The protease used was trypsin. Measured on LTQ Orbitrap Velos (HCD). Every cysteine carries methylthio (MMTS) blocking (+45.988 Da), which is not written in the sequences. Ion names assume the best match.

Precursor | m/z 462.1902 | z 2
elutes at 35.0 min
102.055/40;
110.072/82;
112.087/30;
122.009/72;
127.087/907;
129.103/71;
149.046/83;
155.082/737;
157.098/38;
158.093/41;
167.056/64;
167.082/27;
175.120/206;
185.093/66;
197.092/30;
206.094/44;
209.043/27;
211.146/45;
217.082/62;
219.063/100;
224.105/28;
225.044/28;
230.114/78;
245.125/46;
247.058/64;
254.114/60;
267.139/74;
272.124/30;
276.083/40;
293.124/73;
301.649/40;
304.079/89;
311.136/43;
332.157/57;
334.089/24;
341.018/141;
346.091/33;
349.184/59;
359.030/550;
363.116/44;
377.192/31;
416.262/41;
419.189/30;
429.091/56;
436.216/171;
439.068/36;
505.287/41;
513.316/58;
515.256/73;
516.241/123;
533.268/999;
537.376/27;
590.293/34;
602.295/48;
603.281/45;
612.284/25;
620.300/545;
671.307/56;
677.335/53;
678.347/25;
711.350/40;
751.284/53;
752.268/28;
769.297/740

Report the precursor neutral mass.
It comes to 922.366 Da, via (m/z − 1.00728) × 2.

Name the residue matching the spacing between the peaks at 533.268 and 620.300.
The separation is 87.032, consistent with serine (S) at residue mass 87.032.

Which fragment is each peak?
175.120 [y1]; 349.184 [y3]; 436.216 [y4]; 533.268 [y5]; 267.139 [y5²⁺]; 620.300 [y6]; 769.297 [y7]; 155.082 [b2]; 304.079 [b3]; 158.093 [y1-NH3]; 245.125 [y2-NH3]; 332.157 [y3-NH3]; 419.189 [y4-NH3]; 515.256 [y5-H2O]; 516.241 [y5-NH3]; 602.295 [y6-H2O]; 301.649 [y6-H2O²⁺]; 751.284 [y7-H2O]; 752.268 [y7-NH3]; 127.087 [a2]; 276.083 [a3]; 157.098 [internal SP-CO]; 167.082 [internal SP-H2O]; 185.093 [internal SP]; 219.063 [internal PC-CO]; 247.058 [internal PC]; 254.114 [internal SPS-H2O]; 272.124 [internal SPS]; 334.089 [internal PCS]; 112.087 [Imm-R-NH3]

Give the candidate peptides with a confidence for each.
* GPCSPSSSR - high, 99%

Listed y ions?
y1, y3, y4, y5, y6 and y7.

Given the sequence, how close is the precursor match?
Theory gives m/z 462.1891; the error is then +2.3 ppm.

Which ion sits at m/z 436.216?
m/z 436.216 represents y4, namely the last 4 residues (SSSR), charge 1+.

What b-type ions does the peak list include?
b2 and b3.